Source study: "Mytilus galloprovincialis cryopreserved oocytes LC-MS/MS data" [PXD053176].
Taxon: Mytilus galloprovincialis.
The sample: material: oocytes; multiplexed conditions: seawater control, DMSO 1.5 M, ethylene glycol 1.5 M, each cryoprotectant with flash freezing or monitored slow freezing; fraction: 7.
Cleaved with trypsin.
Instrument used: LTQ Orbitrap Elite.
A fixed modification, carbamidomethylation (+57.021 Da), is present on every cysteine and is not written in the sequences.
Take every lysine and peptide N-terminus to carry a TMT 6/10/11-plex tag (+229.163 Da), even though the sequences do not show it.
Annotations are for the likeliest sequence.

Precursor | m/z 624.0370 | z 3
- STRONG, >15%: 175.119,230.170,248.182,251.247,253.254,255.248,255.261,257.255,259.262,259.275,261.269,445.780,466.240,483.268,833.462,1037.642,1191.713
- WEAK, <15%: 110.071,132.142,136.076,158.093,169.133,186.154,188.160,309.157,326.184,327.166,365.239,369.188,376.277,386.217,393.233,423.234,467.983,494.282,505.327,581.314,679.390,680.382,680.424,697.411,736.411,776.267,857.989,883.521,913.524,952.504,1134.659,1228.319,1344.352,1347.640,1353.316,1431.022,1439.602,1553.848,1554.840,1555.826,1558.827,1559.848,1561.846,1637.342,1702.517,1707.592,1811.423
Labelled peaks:
136.076	immonium Y
158.093	y1-NH3
175.119	y1
230.170	whole tag
365.239	a1
369.188	y3-NH3
386.217	y3
393.233	b1
466.240	y4-NH3
483.268	y4
494.282	b2
581.314	b3
679.390	y6
680.382	b4
736.411	y7
833.462	y8
1037.642	b5
1191.713	b7
Peptide call: YTSVKPGPVPPNR
Chance of being right: 99%
Mass error: +0.7 ppm | Share of listed intensity explained: 27% | Cleavages seen: 10 of 12 | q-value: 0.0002 | From protein: Beta-galactosidase (MGAL_10B090828, A0A8B6G6H2) | Organism: Mytilus galloprovincialis